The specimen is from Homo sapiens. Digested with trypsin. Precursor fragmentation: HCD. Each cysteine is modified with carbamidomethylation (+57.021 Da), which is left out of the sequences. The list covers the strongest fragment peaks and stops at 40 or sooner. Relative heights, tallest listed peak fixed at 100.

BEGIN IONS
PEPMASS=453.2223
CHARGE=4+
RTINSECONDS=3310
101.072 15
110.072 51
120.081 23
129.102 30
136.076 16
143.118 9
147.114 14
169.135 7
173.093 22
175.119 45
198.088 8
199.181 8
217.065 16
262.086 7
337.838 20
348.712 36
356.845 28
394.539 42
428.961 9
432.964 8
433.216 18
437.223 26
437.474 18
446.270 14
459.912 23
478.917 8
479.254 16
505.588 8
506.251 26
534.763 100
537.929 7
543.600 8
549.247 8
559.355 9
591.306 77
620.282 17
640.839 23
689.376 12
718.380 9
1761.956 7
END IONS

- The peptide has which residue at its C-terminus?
  That is arginine (R).

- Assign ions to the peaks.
  imm(H) (110.07) | y1+ (175.12) | b2-CH4SO+ (198.09) | b2+ (262.09) | y8+++ (337.84) | y9+++ (356.85) | y10+++ (394.54) | parent-CH4SO++++ (437.22) | parent-CH4SO++++ 13C (437.47) | y12+++ (459.91) | y13+++ (478.92) | y8++ (506.25) | y9++ (534.76) | y10++ (591.31) | y11++ (640.84)

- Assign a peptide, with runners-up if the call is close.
  M[+15.9949]NNGPVLGHEEEVGRR
Estimated probability: 99%

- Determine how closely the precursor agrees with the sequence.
  Using the theoretical m/z of 453.2220, one obtains an error of +0.7 ppm.